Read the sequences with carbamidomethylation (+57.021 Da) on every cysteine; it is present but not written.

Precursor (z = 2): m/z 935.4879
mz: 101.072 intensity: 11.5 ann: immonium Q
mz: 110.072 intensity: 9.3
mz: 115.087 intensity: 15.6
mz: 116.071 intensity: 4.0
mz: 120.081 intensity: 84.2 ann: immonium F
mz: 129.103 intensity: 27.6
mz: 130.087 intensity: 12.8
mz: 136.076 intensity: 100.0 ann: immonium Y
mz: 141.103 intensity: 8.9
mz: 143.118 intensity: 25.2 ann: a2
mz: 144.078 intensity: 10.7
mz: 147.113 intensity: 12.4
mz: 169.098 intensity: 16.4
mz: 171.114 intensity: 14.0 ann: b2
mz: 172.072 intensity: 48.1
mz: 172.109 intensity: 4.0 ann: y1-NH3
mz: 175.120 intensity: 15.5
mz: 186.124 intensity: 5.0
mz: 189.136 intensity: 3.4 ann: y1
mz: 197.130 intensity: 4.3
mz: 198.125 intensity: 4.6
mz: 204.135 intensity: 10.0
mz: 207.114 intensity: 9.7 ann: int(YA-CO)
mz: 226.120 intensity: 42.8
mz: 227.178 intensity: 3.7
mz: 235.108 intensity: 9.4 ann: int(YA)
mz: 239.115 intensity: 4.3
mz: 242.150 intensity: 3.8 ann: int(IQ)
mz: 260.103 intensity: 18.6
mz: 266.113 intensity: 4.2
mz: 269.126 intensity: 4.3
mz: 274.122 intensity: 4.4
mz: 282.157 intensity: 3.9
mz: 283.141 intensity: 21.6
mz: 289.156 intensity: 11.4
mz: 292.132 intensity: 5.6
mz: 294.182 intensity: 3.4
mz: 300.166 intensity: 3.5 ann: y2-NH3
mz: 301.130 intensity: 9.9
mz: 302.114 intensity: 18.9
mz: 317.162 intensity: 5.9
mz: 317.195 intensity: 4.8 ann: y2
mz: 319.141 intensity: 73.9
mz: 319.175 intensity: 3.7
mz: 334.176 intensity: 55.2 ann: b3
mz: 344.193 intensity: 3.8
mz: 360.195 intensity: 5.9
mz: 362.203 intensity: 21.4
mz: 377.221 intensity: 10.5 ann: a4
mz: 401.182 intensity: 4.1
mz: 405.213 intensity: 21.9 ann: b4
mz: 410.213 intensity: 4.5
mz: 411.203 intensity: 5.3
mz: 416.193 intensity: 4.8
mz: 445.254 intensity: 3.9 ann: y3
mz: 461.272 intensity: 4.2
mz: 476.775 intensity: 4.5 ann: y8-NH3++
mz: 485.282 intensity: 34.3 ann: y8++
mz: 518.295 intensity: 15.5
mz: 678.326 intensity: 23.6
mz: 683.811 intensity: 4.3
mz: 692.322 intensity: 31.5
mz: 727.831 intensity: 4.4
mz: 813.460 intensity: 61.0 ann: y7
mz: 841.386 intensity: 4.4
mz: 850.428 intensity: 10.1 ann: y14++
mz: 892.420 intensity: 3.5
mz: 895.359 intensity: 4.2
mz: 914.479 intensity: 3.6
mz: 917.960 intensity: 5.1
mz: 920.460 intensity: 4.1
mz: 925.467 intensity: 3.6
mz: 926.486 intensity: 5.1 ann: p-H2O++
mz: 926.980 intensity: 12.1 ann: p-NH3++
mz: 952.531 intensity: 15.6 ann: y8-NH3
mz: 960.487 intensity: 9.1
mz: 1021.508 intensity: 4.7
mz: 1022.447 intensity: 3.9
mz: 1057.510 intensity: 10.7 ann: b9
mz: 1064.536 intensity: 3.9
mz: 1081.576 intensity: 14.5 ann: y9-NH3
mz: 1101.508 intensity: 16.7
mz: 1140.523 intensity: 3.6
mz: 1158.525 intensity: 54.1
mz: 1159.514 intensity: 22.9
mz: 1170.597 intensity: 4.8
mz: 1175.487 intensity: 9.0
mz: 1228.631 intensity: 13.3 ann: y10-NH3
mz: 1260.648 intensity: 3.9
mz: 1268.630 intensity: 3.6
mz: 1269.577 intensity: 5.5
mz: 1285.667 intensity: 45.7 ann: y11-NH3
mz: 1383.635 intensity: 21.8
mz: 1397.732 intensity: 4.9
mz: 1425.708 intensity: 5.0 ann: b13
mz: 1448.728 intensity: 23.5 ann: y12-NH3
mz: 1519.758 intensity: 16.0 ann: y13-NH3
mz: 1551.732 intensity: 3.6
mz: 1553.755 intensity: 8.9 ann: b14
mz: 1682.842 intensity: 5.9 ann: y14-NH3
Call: GIYAYGFERPSAIQQR(me)
Estimated confidence: 85%
Runners-up: n/a
Modifications: methylation on R16 | Chemical formula: C85H128N24O24 | Explained intensity: 45% | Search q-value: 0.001 | Protein match: ATP-dependent RNA helicase eIF4A (tif-1, Q7RV88) | Species: Neurospora crassa | Neutral mass: 1868.961 Da

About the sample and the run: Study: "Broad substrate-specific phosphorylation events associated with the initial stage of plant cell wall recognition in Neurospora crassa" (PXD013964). Organism: Neurospora crassa. Recorded for this sample: strain: FGSC 2489; genotype: wild type; medium: Vogel's salts, pre-grown on 2% sucrose; treatment: cellobiose; dose: 0.5%; time: 2 minute. Digestion: trypsin. Data acquired on Q Exactive.